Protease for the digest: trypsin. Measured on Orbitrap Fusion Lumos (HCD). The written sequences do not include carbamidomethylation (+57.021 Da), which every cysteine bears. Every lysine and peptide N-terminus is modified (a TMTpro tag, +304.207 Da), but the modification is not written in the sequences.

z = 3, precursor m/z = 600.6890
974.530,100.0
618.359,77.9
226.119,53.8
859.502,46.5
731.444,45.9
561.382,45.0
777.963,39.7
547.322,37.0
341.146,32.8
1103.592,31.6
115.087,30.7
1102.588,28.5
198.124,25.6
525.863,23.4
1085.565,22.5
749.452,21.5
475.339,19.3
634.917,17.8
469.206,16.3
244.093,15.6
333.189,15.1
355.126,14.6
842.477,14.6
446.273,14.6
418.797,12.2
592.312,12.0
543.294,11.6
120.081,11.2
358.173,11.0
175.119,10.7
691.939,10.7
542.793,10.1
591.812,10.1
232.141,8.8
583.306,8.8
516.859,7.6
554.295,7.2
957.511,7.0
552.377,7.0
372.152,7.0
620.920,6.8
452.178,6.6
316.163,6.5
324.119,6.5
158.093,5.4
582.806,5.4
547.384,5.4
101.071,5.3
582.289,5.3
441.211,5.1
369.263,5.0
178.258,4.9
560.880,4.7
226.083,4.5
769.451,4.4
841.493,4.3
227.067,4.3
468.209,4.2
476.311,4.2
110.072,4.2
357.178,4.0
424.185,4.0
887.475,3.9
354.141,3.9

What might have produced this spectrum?
KVITAFNDGLN, firm, 99%

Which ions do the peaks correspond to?
| m/z | ion |
|---|---|
| 120.081 | imm. F |
| 369.263 | b1(2+) |
| 418.797 | b2(2+) |
| 475.339 | b3(2+) |
| 516.859 | b4-H2O(2+) |
| 525.863 | b4(2+) |
| 552.377 | b5-H2O(2+) |
| 561.382 | b5(2+) |
| 634.917 | b6(2+) |
| 691.939 | b7(2+) |
| 749.452 | b8(2+) |
| 769.451 | b9-NH3(2+) |
| 777.963 | b9(2+) |

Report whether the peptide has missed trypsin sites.
No cut occurred after K1, so the count is 1.

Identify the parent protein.
Hemoglobin subunit beta-1 (Hbb-b1, P02088), residues 67 to 77 (not unique: other genes encoding it, 2).

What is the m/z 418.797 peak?
m/z 418.797 is due to b2(2+), that is, the first 2 residues (KV), charge 2+.

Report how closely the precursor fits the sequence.
The m/z should be 600.6886 in theory, so the error is +0.7 ppm.